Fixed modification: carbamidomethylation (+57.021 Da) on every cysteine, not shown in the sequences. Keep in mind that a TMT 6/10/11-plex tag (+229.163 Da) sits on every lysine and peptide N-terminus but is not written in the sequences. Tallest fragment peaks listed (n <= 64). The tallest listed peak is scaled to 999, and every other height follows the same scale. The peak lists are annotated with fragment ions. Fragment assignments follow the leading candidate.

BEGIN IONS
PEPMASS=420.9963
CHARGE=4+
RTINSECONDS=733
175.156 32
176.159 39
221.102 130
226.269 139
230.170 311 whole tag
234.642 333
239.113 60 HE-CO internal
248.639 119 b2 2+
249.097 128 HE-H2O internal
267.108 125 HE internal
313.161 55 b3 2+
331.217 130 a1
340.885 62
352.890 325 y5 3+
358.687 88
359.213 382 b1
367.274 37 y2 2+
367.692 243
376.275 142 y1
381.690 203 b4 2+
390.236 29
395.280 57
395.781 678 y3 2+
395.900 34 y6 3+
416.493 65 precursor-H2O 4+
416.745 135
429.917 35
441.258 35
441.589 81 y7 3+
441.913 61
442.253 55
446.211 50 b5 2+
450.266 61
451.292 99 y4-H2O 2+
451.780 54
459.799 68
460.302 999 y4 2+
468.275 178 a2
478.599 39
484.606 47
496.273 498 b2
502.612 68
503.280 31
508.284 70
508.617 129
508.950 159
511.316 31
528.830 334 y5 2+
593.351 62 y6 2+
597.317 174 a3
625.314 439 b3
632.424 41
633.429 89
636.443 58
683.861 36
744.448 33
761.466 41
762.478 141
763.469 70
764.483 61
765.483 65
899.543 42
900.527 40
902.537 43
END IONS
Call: EHEHEGKK
Posterior probability: 99%
Molecular formula: C65[13C]12H124N17[15N]3O21 | Matched intensity: 66% | Protein match: SNW domain-containing protein 1 (SNW1, Q13573) | Organism: Homo sapiens | Neutral mass: 1679.956 Da | Order taken from the database: none

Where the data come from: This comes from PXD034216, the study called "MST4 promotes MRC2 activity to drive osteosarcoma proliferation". Sample source (organism): Homo sapiens. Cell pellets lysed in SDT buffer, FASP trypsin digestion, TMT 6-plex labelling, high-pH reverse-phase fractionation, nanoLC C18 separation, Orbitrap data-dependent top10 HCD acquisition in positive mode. Experimental condition: strain: SaOS-2; material: osteosarcoma cells; tmt mix: MST4 overexpression and empty vector control, three replicates each. The digesting enzyme was trypsin. Instrument: Orbitrap Fusion, HCD.